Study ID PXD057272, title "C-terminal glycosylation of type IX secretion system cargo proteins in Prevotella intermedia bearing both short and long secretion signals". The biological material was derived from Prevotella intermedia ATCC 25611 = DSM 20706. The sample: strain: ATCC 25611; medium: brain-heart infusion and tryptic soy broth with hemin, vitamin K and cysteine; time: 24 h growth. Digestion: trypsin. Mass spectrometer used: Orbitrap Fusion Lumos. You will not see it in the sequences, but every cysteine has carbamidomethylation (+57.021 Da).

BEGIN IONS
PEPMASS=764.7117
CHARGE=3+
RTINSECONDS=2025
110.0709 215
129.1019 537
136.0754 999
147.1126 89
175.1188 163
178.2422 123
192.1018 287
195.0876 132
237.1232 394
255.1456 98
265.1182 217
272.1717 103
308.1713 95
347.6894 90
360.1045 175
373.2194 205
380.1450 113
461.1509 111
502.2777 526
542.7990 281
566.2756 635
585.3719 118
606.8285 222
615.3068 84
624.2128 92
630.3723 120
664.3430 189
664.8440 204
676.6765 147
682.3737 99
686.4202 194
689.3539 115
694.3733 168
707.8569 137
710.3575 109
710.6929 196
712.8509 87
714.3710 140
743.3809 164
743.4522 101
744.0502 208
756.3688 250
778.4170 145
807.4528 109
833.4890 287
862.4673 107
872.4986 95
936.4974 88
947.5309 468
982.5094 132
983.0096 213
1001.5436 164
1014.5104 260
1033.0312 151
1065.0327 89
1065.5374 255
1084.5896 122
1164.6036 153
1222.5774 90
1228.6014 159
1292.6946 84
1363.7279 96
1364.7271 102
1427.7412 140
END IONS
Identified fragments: y1 +R at 175.1188 | y4 +PM(ox)F at 566.2756 | y5 +K at 694.3733 | y5^2 at 347.6894 | y6 +L at 807.4528 | y7 +E at 936.4974 | y8 +E at 1065.5374 | y9 +Y at 1228.6014 | y11 +AK at 1427.7412 | y11^2 at 714.3710 | y12^2 +K at 778.4170 | y16^2 at 1014.5104 | y16^3 at 676.6765 | y17^2 +T at 1065.0327 | y17^3 at 710.3575 | b2 +YT at 265.1182 | b3 +D at 380.1450 | b5 +ED at 624.2128 | y4-CH4SO at 502.2777 | y5-CH4SO at 630.3723 | y6-CH4SO at 743.4522 | y7-CH4SO at 872.4986 | y8-CH4SO at 1001.5436 | y9-CH4SO at 1164.6036 | y10-CH4SO at 1292.6946 | y11-CH4SO at 1363.7279 | y11-CH4SO^2 at 682.3737 | y16-CH4SO^2 at 982.5094 | y17-CH4SO^2 at 1033.0312 | a2 at 237.1232 | p-CH4SO^3 at 743.3809 | internal DED at 360.1045 | internal TDED at 461.1509 | Y immonium at 136.0754 | y17^3 13C at 710.6929 | y16-CH4SO^2 13C at 983.0096 | y11-CH4SO 13C at 1364.7271
Matches:
  YTDEDLKAKYEELKPM(ox)FR, probability 0.99
Modifications: oxidation on M16
Molecular formula: C103H158N24O33S
Theoretical neutral mass: 2291.1144 Da
Residues whose order the peaks leave open: E4-D5, A8-K9, P15-F17